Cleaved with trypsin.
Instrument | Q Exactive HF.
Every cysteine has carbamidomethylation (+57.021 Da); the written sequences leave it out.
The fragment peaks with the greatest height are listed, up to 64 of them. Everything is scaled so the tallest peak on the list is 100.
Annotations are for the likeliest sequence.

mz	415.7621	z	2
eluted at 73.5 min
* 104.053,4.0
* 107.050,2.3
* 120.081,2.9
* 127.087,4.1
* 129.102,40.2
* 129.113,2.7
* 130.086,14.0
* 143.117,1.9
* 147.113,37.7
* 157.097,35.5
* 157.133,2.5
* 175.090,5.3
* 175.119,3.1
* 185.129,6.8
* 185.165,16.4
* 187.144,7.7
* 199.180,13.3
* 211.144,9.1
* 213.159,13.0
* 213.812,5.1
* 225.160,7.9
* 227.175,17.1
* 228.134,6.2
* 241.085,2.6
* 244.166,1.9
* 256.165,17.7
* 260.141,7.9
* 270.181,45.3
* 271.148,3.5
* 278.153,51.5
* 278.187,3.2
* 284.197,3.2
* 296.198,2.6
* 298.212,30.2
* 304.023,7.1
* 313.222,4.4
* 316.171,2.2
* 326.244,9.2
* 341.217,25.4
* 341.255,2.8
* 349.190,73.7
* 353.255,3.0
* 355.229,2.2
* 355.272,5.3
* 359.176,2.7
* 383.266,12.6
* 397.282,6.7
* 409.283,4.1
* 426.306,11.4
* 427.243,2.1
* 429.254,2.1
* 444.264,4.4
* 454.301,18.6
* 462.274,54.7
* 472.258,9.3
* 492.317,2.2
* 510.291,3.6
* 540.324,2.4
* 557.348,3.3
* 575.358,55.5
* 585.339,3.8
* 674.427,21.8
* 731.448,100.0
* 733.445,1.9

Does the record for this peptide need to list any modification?
No modification to report.

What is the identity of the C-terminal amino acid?
K, that is, lysine.

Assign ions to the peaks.
- 147.113: y1 +K
- 278.153: y2 +M
- 349.190: y3 +A
- 462.274: y4 +I
- 575.358: y5 +L
- 674.427: y6 +V
- 731.448: y7 +G
- 157.097: b2 +VG
- 256.165: b3 +V
- 130.086: y1-17
- 260.141: y2-18
- 444.264: y4-18
- 129.102: a2
- 157.133: int IA-28
- 185.129: int IA
- 185.165: int VL-28
- 199.180: int LI-28
- 213.159: int VL
- 227.175: int LI
- 270.181: int GVL
- 298.212: int LIA
- 316.171: int IAM
- 326.244: int VLI
- 383.266: int GVLI
- 397.282: int VLIA
- 429.254: int LIAM
- 104.053: imm(M)

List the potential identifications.
VGVLIAMK
Confidence: 99%
Alternatives: none close

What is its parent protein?
Elongation factor Ts (tsf, A0AAI8QG51), residues 164 to 171.

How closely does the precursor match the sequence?
The theoretical m/z is 415.7620, which gives an error of +0.1 ppm.

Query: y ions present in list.
y1, y2, y3, y4, y5, y6 and y7.

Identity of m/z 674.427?
The peak at m/z 674.427 is the ion y6, which here means the last 6 residues (VLIAMK), charge 1+.